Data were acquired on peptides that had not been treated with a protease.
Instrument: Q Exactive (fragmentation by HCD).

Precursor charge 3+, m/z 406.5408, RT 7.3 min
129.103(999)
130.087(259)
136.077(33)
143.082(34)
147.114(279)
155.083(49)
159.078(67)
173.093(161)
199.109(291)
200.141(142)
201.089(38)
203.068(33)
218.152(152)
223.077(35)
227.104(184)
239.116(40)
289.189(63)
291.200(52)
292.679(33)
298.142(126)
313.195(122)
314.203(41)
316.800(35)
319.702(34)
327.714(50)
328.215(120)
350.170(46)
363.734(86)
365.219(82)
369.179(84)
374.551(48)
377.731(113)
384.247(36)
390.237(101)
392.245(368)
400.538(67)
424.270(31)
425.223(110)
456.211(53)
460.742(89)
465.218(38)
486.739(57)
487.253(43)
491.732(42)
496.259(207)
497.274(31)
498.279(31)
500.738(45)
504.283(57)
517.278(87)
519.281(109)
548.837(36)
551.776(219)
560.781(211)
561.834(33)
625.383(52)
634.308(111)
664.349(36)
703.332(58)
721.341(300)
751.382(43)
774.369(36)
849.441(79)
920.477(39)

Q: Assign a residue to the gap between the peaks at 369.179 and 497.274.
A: The two peaks differ by 128.095; this matches lysine (K), residue mass 128.095.

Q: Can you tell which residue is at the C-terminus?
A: It is lysine (K).

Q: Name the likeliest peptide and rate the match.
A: PEAAKSDETAAK (99%)

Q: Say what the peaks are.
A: y1-H2O 129.103; y7 721.341; a2 199.109; y1 147.114; y1-NH3 130.087; y11-H2O^2+ 551.776; y11^2+ 560.781; y10^2+ 496.259; b2 227.104; internal-TA 173.093; y2 218.152; y2-H2O 200.141; b3 298.142; y6 634.308; y8^2+ 425.223; y5 519.281; y4 390.237; y9^2+ 460.742; b4 369.179; y8 849.441; parent-H2O^3+ 400.538; y3 289.189; y7-H2O 703.332; b9-H2O^2+ 456.211; internal-TA-H2O 155.083; b7^2+ 350.170; b10^2+ 500.738; y10-H2O^2+ 487.253; b10-H2O^2+ 491.732; y9 920.477; internal-EA 201.089; b9^2+ 465.218; internal-AA 143.082; internal-SD 203.068; b5 497.274

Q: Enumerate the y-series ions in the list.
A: y1, y2, y3, y4, y5, y6, y7, y8, y9, y10 and y11.

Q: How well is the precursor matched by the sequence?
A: Calculated m/z 406.5385 implies an error of +5.8 ppm.

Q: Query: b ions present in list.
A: b2, b3, b4, b5, b7, b9 and b10.